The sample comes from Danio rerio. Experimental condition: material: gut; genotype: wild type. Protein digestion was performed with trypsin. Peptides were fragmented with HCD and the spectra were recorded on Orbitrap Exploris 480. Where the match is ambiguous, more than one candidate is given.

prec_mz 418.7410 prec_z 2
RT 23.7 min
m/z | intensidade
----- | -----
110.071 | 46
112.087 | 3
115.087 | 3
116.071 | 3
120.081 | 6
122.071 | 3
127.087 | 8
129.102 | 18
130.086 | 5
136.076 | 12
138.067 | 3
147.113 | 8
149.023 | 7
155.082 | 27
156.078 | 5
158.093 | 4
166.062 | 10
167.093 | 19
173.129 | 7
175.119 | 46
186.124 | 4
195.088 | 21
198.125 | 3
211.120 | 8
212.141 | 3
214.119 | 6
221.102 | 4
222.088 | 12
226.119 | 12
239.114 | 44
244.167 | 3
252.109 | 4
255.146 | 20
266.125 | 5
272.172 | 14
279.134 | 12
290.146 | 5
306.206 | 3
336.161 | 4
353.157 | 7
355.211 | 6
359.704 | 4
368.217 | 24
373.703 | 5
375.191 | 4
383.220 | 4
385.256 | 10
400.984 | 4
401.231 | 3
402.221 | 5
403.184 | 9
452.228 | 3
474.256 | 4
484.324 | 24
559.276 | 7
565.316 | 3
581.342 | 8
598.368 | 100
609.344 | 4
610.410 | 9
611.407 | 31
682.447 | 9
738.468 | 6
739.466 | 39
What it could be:
  THNVLPR | confident
Modified residues: none
Share of listed intensity explained: 51%
Bonds covered: 6 of 6
From protein: 1,4-alpha-glucan branching enzyme (gbe1b, A0AB32T5K7)
Observed mass: 835.467 Da
Cleavage: one end was not made by the enzyme
Residues whose order the peaks leave open: none
Ion assignments:
110.071	Imm-H
112.087	Imm-R-NH3
158.093	y1-NH3
175.119	y1
186.124	internal-NV-CO
211.120	a2
214.119	internal-NV
221.102	b2-H2O
239.114	b2
252.109	internal-HN
255.146	y2-NH3
272.172	y2
353.157	b3
359.704	y6-NH3²⁺
368.217	y6²⁺
385.256	y3
452.228	b4
484.324	y4
565.316	b5
581.342	y5-NH3
598.368	y5